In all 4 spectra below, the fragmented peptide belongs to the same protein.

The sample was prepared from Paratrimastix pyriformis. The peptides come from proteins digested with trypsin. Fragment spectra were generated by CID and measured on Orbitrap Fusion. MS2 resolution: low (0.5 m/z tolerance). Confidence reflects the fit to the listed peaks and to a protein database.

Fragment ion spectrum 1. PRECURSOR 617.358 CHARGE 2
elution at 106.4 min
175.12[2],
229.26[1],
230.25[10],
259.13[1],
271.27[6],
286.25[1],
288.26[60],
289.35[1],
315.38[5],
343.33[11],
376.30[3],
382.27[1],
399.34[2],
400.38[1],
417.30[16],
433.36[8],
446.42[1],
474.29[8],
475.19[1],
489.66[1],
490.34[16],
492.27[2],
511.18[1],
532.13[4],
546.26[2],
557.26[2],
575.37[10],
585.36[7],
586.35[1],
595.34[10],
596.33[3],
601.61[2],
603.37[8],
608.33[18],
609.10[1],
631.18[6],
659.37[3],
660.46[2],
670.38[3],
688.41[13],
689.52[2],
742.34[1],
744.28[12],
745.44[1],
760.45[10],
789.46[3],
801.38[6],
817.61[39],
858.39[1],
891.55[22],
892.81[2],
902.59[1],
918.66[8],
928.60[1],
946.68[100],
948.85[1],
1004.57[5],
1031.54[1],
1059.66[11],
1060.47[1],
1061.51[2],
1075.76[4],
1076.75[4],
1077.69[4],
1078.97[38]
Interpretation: [TMT6plex]-LMTIEELR
Probability correct: 99%
Fragment annotation: 946.68 (b6); 288.26 (y2); 817.61 (b5); 891.55 (y7); 608.33 (p-H2O++); 417.30 (y3); 688.41 (b4); 1059.66 (b7); 343.33 (b1); 575.37 (b3); 760.45 (y6); 474.29 (b2); 918.66 (a6); 271.27 (y2-NH3); 315.38 (a1); 659.37 (y5); 670.38 (b4-H2O); 789.46 (a5); 557.26 (b3-H2O); 175.12 (y1); 689.52 (b4 M+1); 546.26 (y4); 1060.47 (b7 M+1); 475.19 (b2 M+1)

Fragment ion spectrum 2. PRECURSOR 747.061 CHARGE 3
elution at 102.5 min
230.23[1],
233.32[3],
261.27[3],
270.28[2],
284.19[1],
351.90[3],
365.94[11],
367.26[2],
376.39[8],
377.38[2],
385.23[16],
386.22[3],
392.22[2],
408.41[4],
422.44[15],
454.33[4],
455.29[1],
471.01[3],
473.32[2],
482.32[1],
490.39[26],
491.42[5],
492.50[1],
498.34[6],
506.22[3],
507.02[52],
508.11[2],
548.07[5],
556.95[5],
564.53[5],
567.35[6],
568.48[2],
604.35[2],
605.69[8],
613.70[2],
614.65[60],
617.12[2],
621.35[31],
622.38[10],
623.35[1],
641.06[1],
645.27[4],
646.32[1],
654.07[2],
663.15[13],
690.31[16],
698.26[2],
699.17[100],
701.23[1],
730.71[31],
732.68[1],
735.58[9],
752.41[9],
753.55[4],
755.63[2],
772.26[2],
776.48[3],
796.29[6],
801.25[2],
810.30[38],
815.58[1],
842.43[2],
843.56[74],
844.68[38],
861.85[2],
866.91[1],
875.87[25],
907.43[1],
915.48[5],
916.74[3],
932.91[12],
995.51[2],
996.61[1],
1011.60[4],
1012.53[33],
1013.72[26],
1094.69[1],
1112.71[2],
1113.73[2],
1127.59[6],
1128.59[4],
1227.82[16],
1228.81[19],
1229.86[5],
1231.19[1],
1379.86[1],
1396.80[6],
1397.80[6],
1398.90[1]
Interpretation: [TMT6plex]-SHLYIPATDPYMMNK[TMT6plex]
Probability correct: 99%
Fragment annotation: 699.17 (y10++); 843.56 (b5); 614.65 (b9++); 810.30 (b12++); 844.68 (b5 M+1); 1012.53 (y6); 621.35 (y3); 730.71 (b4); 490.39 (y2); 1013.72 (y6 M+1); 875.87 (b13++); 1228.81 (y8); 1227.82 (b9); 690.31 (y10-H2O++ or y10-NH3++); 422.44 (b5++); 663.15 (b10++); 932.91 (b14++); 365.94 (b4++); 622.38 (y3 M+1); 735.58 (b11-H2O++ or y4-NH3); 752.41 (y4); 376.39 (y1); 567.35 (b3); 1127.59 (y7); 1396.80 (y10); 491.42 (y2 M+1); 1229.86 (y8 M+1); 564.53 (y7++); 556.95 (b8++); 915.48 (y5); 753.55 (y4 M+1); 454.33 (b2); 1128.59 (y7 M+1); 1011.60 (b7); 471.01 (b6++); 1112.71 (b8); 654.07 (b10-H2O++); 568.48 (b3 M+1); 377.38 (y1 M+1); 455.29 (b2 M+1)

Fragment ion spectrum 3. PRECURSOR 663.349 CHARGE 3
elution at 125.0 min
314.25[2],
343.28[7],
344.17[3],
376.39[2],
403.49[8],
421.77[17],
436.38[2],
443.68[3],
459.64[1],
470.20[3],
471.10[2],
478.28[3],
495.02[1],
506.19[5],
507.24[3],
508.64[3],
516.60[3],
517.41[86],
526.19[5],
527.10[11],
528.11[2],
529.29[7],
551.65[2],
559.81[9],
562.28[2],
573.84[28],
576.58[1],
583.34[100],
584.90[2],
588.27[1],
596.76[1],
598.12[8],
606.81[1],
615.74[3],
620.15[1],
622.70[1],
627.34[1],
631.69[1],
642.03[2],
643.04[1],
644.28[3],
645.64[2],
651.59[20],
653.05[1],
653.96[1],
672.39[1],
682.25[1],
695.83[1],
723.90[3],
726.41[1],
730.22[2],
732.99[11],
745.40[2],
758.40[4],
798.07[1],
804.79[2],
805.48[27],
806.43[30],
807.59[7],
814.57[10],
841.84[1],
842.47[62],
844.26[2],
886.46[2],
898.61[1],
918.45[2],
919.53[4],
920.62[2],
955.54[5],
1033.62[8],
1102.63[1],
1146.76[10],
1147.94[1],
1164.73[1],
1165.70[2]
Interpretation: [TMT6plex]-LALAC[Carbamidomethyl]QM[Oxidation]IPTDPWAR
Probability correct: 99%
Fragment annotation: 517.41 (b7++); 842.47 (y7); 573.84 (b8++); 421.77 (y7++); 814.57 (y14-H2O++); 1146.76 (b8); 1033.62 (b7); 529.29 (y4); 343.28 (b1); 955.54 (y8); 758.40 (b5); 478.28 (y8++); 644.28 (y5); 615.74 (y10++); 886.46 (b6); 1147.94 (b8 M+1)

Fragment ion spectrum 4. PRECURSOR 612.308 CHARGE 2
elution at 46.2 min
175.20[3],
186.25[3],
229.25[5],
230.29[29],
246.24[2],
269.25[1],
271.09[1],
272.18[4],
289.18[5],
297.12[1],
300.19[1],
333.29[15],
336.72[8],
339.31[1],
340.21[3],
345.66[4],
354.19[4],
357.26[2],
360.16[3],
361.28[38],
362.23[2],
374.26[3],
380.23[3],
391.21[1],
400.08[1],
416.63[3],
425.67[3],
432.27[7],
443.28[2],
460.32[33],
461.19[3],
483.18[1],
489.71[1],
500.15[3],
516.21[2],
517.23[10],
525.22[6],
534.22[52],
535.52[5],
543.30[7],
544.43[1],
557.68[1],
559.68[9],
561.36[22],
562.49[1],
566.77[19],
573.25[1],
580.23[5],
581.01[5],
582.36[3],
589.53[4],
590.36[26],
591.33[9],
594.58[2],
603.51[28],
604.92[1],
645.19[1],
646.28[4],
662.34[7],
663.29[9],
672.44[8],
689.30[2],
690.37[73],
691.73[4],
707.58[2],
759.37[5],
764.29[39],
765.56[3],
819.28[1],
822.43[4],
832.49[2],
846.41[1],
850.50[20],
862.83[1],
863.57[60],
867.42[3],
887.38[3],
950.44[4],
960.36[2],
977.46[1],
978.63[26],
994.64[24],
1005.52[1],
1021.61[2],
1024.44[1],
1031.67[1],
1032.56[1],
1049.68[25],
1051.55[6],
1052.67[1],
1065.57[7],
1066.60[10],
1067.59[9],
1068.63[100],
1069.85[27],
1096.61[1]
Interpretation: [TMT6plex]-MVTEC[Carbamidomethyl]QAR
Probability correct: 99%
Fragment annotation: 690.37 (b4); 863.57 (y7); 534.22 (y4); 764.29 (y6); 361.28 (b1); 460.32 (b2); 603.51 (p-H2O++); 978.63 (b6); 1049.68 (b7); 561.36 (b3); 850.50 (b5); 333.29 (a1); 517.23 (y4-NH3); 663.29 (y5); 672.44 (b4-H2O); 543.30 (b3-H2O); 229.25 (y2-NH3); 822.43 (a5); 646.28 (y5-NH3); 175.20 (y1); 461.19 (b2 M+1); 374.26 (y3); 246.24 (y2); 960.36 (b6-H2O); 357.26 (y3-NH3); 362.23 (b1 M+1); 544.43 (b3-H2O M+1); 562.49 (b3 M+1)

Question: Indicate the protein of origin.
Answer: Citrate lyase alpha chain (PAPYR_9652, A0ABQ8U7X2).

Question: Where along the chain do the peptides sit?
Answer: LMTIEELR (491-498), SHLYIPATDPYMMNK (703-717), LALACQMIPTDPWAR (982-996), MVTECQAR (997-1004).

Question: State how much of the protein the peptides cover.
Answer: Of the 1005 residues in the protein, the peptides cover 46, or 5%.